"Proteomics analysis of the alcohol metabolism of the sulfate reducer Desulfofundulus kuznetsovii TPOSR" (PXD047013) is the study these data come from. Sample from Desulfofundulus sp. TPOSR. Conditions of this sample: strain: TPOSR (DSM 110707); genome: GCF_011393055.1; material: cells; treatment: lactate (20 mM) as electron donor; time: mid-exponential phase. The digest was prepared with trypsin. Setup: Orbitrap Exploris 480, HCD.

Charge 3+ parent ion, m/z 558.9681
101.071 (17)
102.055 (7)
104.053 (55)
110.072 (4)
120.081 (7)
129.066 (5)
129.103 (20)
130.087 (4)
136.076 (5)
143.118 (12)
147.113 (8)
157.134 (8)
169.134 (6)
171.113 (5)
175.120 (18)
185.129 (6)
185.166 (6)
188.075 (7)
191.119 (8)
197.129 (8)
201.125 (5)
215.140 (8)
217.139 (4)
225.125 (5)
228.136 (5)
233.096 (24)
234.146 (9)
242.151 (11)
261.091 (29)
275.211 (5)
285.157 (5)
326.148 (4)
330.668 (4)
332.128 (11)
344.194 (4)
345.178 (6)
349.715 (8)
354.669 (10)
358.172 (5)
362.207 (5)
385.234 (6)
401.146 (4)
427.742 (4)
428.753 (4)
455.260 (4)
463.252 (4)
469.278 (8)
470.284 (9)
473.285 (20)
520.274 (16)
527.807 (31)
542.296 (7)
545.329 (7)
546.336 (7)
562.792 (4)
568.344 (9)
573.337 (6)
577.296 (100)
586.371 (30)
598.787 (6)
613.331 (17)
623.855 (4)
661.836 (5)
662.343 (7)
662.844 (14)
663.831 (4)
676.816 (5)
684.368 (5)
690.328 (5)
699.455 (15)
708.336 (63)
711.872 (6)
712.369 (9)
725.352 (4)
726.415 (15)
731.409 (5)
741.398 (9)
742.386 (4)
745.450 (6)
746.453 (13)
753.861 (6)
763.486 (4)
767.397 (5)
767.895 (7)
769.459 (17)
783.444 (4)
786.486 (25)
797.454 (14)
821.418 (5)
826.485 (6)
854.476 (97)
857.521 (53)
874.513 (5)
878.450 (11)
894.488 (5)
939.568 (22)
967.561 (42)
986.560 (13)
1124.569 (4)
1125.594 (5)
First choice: IVRDELAGLMGGTQSK
Reliability: 99%
Modifications: none; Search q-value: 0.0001; Order taken from the database: I1-E5
Assigned peaks: 101.071 Q immonium | 102.055 E immonium | 104.053 M immonium | 129.066 internal AG | 129.103 y1-H2O | 130.087 y1-NH3 | 143.118 internal GL-CO | 147.113 y1 | 157.134 internal LA-CO | 171.113 internal GL | 185.129 internal LA | 185.166 a2 | 234.146 y2 | 242.151 internal LAG | 344.194 y3-H2O | 345.178 y3-NH3 | 354.669 y7^2 | 362.207 y3 | 427.742 b8^2 | 463.252 y4 | 520.274 y5 | 577.296 y6 | 613.331 b5 | 690.328 y7-H2O | 708.336 y7 | 712.369 b14-H2O^2 | 726.415 b6 | 769.459 a7 | 797.454 b7 | 821.418 y8 | 826.485 a8 | 854.476 b8 | 878.450 y9 | 939.568 a9 | 967.561 b9